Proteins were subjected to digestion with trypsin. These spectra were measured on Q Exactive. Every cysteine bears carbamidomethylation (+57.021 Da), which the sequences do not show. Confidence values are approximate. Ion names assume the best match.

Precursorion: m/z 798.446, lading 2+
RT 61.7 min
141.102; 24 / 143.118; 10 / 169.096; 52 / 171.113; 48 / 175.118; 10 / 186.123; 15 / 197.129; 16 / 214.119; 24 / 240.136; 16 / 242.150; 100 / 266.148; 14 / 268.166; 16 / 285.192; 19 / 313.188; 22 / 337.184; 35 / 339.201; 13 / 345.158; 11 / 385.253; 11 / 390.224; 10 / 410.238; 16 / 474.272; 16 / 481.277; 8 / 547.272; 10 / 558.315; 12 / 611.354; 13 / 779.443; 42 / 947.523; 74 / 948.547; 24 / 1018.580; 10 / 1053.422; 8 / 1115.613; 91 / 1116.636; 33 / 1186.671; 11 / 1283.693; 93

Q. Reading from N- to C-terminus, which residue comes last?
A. R, that is, arginine.

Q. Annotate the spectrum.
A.
141.102 internal AP-CO
143.118 a2
169.096 internal AP
171.113 b2
175.118 y1
214.119 internal AAA
240.136 internal AAP
242.150 b3
266.148 internal PAP
285.192 a4
313.188 b4
385.253 y3
410.238 b5
474.272 y9 2+
481.277 b6
558.315 y11 2+
611.354 y5
779.443 y7
947.523 y9
1018.580 y10
1115.613 y11
1186.671 y12
1283.693 y13

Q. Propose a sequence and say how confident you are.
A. VAAAPAPAPAPAPEPLR, probability 99%

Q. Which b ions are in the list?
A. b2, b3, b4, b5 and b6.